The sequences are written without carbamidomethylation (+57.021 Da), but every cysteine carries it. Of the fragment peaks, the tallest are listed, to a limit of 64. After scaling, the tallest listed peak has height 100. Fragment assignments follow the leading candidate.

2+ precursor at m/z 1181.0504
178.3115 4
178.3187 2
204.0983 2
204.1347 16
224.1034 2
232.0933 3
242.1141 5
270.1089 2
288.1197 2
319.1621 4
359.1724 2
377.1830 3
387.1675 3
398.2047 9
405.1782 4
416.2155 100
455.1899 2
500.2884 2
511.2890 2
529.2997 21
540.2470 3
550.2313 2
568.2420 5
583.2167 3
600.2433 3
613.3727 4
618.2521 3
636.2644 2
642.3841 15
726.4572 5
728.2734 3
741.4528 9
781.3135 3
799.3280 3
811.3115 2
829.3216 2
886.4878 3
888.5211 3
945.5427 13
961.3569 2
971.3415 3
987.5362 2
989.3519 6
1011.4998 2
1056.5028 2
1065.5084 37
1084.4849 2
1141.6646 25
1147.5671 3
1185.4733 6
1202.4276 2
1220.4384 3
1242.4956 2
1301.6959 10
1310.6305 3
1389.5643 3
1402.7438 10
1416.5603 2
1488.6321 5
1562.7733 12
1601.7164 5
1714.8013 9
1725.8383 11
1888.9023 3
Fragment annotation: -
Best hit: unknown
Precursor neutral mass: 2360.086 Da

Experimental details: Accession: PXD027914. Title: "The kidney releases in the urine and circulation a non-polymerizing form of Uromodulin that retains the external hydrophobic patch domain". Organism of origin: Homo sapiens. The sample: method: Orbitrap Fusion Lumos, trypsin digest, EThcD. The protein sample was treated with trypsin for digestion. Fragmentation technique: HCD.